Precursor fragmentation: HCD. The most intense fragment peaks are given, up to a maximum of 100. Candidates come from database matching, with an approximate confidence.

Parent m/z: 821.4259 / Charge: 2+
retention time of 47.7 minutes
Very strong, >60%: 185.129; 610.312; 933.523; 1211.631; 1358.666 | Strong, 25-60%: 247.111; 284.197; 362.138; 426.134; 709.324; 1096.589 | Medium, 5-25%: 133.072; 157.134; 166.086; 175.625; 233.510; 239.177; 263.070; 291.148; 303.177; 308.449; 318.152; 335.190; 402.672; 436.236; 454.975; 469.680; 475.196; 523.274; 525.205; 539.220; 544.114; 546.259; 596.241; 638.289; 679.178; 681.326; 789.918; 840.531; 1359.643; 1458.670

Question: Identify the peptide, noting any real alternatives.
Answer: IAVM[Oxidation]DYLPISSTSTK
Assignment confidence: high, 99%

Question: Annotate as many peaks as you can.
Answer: 185.129 (b2), 1211.631 (y11), 933.523 (y9), 610.312 (y6), 1358.666 (y12), 426.134 (M[Oxidation]DY internal), 1096.589 (y10), 709.324 (b6), 247.111 (VM[Oxidation] internal), 362.138 (VM[Oxidation]D internal), 284.197 (b3), 539.220 (M[Oxidation]DYL internal), 263.070 (M[Oxidation]D internal), 157.134 (a2), 681.326 (a6), 546.259 (b5), 525.205 (VM[Oxidation]DY internal), 335.190 (y3), 523.274 (y5), 436.236 (y4)

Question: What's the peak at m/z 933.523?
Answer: m/z 933.523 is y9: the last 9 residues (LPISSTSTK), charge 1+.